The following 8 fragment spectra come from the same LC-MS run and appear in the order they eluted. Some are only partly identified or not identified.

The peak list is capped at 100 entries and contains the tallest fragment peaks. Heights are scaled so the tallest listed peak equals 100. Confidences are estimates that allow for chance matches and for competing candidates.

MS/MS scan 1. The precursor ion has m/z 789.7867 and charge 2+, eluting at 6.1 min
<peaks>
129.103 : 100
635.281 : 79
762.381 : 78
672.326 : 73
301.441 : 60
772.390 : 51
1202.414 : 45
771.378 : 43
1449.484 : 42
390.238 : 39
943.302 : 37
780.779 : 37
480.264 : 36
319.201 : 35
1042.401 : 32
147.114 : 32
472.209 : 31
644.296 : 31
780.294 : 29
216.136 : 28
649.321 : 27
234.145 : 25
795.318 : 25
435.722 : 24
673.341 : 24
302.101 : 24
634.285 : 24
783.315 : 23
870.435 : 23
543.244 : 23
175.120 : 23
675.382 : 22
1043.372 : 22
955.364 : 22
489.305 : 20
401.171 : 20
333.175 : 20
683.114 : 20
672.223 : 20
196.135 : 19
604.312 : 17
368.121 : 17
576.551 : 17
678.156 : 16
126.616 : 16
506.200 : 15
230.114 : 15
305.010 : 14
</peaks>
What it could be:
- KSC(+57.02)C(+57.02)SC(+57.02)C(+57.02)PSGC(+57.02)SK picked at isotope +1, near certain
Mods: carbamidomethylation on C3, carbamidomethylation on C4, carbamidomethylation on C6, carbamidomethylation on C7 and carbamidomethylation on C11
Residues whose order the peaks leave open: C4-S5, P8-C11
What each peak is: y1-H2O 129.10; y6 635.28; y10 1202.41; y12 1449.48; b7 943.30; p-NH3++ 780.78; y1 147.11; p-H2O++ 780.29; b2 216.14; y2 234.15; y7 795.32; y8 955.36

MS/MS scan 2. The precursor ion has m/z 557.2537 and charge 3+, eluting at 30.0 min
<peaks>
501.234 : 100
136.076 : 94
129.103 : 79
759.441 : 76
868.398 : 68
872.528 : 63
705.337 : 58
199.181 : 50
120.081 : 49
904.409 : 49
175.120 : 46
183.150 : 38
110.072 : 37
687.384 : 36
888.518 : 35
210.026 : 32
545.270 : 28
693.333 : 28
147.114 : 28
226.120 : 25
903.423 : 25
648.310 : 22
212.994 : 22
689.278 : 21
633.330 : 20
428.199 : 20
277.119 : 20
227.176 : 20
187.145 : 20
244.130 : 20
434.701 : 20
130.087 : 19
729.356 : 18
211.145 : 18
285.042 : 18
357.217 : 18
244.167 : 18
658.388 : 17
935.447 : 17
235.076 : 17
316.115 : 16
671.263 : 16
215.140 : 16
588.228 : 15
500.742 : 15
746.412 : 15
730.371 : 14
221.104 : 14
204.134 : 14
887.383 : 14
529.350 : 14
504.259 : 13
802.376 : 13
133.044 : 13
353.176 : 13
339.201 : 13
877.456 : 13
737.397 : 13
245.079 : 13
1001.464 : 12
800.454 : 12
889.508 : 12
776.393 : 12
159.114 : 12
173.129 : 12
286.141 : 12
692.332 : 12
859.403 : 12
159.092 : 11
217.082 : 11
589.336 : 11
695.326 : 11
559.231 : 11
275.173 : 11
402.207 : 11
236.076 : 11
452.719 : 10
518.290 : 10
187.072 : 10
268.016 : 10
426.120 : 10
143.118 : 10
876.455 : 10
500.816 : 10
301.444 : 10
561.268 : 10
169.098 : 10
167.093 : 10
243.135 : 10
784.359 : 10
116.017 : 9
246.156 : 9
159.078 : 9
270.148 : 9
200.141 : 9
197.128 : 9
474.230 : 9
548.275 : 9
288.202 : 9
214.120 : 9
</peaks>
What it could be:
- C(+57.02)PGIC(+57.02)TIYGSGH(+57.02)YK, likely
What each peak is: imm(Y) 136.08; y1-H2O 129.10; y7 868.40; y6 705.34; imm(H) 110.07; y1 147.11; y5 648.31; b6 689.28; b4 428.20; y7++ 434.70; y1-NH3 130.09; b6-H2O 671.26; b5 588.23; y3 504.26; a1 133.04; y6++ 353.18; b7-H2O 784.36

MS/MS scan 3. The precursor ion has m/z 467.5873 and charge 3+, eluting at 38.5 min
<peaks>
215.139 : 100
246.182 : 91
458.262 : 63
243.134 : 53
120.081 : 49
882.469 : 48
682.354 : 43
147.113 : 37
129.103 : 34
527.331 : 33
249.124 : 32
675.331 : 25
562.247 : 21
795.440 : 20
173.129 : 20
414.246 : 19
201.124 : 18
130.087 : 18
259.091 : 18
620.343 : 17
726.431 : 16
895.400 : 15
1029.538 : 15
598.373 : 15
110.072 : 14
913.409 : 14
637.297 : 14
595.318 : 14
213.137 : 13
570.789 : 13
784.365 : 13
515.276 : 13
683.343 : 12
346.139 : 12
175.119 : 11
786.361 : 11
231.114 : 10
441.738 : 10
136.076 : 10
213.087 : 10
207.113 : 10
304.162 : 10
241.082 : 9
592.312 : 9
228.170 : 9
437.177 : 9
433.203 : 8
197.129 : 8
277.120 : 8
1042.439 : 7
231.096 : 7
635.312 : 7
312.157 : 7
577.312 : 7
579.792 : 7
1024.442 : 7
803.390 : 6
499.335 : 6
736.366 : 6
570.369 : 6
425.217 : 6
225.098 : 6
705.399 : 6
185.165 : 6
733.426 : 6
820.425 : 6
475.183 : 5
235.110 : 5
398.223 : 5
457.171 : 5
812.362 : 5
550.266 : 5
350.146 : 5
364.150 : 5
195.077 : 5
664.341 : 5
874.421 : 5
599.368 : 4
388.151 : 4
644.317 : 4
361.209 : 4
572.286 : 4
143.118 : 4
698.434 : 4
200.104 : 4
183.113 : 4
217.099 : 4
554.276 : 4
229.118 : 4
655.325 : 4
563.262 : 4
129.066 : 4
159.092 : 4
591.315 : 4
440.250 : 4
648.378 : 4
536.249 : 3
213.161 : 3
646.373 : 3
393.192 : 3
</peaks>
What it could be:
- RTGVLAQLEEER, very likely
Mods: none
Residues whose order the peaks leave open: R1-V4
What each peak is: b5 527.33; y5 675.33; y4 562.25; b4 414.25; b7 726.43; b6 598.37; y1 175.12; y6-NH3 786.36; y2 304.16; y3 433.20; y6 803.39; a5 499.34; a6 570.37; y7 874.42; a7 698.43; y6-H2O++ 393.19

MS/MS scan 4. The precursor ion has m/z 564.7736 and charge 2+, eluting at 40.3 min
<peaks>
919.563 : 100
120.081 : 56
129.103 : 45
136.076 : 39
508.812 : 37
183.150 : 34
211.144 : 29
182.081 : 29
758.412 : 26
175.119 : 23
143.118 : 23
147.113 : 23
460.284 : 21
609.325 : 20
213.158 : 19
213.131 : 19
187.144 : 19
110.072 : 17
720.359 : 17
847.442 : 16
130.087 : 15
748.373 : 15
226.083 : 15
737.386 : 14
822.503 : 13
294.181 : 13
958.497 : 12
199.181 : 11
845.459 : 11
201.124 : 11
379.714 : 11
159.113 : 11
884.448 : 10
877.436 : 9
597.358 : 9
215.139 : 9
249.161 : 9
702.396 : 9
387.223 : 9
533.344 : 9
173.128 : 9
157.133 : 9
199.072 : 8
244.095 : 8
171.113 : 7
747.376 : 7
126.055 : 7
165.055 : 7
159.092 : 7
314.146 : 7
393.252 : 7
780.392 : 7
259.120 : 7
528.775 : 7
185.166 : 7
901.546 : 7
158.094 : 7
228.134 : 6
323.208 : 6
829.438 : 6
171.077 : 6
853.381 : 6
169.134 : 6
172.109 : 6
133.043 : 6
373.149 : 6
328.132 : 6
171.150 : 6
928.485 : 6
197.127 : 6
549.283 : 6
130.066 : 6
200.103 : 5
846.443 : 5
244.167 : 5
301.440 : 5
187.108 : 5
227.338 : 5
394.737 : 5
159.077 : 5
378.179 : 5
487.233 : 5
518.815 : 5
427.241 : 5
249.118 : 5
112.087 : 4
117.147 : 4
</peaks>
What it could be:
- ENFQTDVFK picked at isotope +1, near certain
Mods: none
Residues whose order the peaks leave open: E1-N2, T5-D6
What each peak is: imm(F) 120.08; y1-H2O 129.10; y1 147.11; y5 609.33; y6-NH3 720.36; y1-NH3 130.09; b2-H2O 226.08; y6 737.39; y2 294.18; y7 884.45; b2 244.10; y3 393.25; b3-H2O 373.15

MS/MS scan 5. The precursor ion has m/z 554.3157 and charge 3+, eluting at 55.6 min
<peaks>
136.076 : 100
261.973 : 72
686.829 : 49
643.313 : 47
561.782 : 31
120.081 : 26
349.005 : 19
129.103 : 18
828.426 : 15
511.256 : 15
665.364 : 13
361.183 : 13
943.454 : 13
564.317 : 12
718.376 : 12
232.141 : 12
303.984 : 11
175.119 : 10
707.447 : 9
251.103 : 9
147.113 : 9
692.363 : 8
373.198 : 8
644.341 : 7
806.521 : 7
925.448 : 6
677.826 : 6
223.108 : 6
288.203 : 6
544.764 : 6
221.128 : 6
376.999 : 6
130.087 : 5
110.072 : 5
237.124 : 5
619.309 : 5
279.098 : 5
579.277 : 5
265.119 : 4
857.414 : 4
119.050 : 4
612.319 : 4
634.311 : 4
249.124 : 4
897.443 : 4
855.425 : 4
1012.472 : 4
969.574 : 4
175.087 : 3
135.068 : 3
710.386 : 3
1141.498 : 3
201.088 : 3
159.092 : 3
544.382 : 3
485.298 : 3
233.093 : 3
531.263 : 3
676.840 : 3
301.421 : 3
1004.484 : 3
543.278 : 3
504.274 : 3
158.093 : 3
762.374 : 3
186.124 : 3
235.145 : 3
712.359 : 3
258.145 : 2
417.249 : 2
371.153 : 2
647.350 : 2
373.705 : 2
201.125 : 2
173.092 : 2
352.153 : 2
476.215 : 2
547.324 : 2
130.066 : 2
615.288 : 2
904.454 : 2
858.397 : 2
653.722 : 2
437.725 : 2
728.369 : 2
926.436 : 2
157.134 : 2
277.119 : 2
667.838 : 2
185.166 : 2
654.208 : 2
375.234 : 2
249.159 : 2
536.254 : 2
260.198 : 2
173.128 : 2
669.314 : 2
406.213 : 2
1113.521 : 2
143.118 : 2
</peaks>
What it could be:
- KESYAIYVYK(+57.02)VLK, likely
What each peak is: imm(Y) 136.08; y1-H2O 129.10; int(YAIY) 511.26; y5 707.45; y1 147.11; b6 692.36; y6 806.52; y1-NH3 130.09; b5 579.28; b7 855.43; y7 969.57; y4 544.38; y7++ 485.30; b2 258.15; b3++ 173.09; int(VYK(+57.02)V) 547.32; y2 260.20

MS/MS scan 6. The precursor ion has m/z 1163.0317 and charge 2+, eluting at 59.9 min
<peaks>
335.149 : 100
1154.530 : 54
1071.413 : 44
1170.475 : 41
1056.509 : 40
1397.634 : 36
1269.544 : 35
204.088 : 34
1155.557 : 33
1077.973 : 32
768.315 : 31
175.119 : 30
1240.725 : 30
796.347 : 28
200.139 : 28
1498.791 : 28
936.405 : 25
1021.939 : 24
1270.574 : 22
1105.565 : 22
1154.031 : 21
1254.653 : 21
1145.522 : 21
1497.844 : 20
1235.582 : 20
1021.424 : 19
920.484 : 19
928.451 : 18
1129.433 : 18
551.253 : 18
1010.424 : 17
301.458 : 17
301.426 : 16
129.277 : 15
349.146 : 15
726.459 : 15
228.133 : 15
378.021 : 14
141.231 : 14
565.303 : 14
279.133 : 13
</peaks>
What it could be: no peptide assigned

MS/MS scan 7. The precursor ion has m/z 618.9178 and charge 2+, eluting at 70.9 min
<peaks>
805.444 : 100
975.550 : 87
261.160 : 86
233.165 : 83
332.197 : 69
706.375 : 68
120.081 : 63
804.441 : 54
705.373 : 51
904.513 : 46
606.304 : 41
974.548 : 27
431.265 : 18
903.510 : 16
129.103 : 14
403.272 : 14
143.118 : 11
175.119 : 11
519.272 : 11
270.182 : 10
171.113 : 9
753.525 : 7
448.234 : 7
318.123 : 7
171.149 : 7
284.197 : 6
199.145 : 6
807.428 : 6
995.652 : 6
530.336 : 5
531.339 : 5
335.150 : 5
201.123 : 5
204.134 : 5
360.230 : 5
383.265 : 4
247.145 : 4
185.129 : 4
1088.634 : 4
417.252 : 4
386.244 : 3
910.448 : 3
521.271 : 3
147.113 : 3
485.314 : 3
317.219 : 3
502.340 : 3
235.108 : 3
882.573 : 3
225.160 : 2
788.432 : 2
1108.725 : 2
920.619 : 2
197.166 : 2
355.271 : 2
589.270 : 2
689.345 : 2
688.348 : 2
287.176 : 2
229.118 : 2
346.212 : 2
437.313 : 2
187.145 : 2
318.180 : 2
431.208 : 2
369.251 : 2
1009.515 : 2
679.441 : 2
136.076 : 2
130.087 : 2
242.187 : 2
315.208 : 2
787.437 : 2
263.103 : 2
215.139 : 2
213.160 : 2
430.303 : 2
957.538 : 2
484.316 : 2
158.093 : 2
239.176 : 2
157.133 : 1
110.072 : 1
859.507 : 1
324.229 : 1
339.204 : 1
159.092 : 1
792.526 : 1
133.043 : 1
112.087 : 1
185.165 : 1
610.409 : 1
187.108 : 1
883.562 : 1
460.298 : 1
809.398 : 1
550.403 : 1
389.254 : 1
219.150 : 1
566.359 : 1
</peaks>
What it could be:
- KLLEPLLLLGK, very likely
Mods: none
Residues whose order the peaks leave open: K1-L2, P5-L7
What each peak is: y1-H2O 129.10; y7 753.53; y9 995.65; y2 204.13; y1 147.11; y3 317.22; y8 882.57; b2-NH3 225.16; b8 920.62; b3 355.27; y1-NH3 130.09; b2 242.19; y4 430.30; b4 484.32; p-NH3++ 610.41; y2-NH3 187.11

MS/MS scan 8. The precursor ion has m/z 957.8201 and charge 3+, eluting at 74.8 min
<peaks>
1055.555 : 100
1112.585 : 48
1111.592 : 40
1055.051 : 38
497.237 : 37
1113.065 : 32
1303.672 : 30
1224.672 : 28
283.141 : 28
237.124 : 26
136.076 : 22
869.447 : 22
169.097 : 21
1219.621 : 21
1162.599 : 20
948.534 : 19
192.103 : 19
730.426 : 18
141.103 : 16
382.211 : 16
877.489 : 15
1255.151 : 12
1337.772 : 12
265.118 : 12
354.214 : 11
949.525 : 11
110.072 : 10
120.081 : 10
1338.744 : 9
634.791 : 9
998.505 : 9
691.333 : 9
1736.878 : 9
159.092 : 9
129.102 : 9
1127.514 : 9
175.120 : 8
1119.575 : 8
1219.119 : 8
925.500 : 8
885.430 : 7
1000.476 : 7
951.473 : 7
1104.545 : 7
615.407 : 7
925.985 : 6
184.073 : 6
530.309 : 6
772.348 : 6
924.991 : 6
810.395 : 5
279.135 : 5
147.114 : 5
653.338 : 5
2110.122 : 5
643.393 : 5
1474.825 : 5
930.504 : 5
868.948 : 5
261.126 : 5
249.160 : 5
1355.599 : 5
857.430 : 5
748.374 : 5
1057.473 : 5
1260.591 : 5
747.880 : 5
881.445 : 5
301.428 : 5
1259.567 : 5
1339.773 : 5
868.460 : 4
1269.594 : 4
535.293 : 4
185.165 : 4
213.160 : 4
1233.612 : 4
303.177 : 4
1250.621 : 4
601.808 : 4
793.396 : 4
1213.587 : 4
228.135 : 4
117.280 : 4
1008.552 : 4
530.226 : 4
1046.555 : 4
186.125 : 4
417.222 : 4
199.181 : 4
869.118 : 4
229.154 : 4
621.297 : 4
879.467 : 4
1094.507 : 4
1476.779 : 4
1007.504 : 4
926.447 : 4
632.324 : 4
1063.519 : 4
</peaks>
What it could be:
- YTPANVDPYLC(+57.02)THLIYAFSIINQR picked at isotope +2, likely
- YTPAN(+0.98)VDPYLC(+57.02)THLIYAFSIINQR picked at isotope +1, long shot
What each peak is, taking the likeliest candidate: y17++ iso1 1055.56; y18++ 1112.59; y9 1111.59; y17++ 1055.05; int(PANVD) 497.24; y10 1224.67; int(PAN) 283.14; a2 237.12; imm(Y) 136.08; y22+++ iso1 869.45; y20++ iso1 1219.62; y8 948.53; y6 730.43; int(PANV) 382.21; y7 877.49; y11 1337.77; b2 265.12; imm(H) 110.07; imm(F) 120.08; y1 175.12; y20++ 1219.12; y15++ iso1 925.50; p-NH3+++ 951.47; y4 530.31; int(PYLC(+57.02)TH) 772.35; y15++ 924.99; y5 643.39; y12 1474.83; y8-H2O 930.50; y14++ 868.46; y2 303.18; b5-NH3 530.23; y17-NH3++ 1046.56; y3 417.22; y22+++ 869.12

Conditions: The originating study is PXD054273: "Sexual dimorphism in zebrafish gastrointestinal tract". The material is from Danio rerio. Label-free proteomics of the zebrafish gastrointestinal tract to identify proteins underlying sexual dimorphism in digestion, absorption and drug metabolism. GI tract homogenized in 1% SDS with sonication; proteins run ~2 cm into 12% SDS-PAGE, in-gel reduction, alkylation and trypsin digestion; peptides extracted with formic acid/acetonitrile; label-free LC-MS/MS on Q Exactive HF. The sample: material: gastrointestinal tract. The protein sample was treated with trypsin for digestion. Fragment spectra were generated by HCD and measured on Q Exactive HF.